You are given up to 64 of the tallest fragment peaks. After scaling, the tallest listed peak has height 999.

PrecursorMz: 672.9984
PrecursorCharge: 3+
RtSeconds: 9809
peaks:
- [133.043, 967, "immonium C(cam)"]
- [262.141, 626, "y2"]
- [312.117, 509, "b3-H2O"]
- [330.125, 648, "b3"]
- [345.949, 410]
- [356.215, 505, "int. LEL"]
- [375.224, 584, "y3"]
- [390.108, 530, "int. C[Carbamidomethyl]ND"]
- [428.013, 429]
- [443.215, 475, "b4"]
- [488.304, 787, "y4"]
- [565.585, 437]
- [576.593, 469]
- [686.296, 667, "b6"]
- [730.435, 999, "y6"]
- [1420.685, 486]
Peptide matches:
1) EAELQDIC[Carbamidomethyl]NDVLELLDK (0.90)
Cleavages seen: 7 of 16
Protein match: 14-3-3 protein beta/alpha (YWHAB, P31946)
Position in protein: 89-105
Organism: Homo sapiens
Measured neutral mass: 2015.973 Da
Peptide ends: one end was not made by the enzyme

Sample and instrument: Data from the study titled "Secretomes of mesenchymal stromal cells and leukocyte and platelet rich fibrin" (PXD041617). The sample is from Homo sapiens. The sample: material: L-PRF conditioned medium; extract: conditioned medium, 3 kDa ultrafiltration. Enzyme: trypsin. Instrument: LTQ Orbitrap Elite (fragmentation by HCD).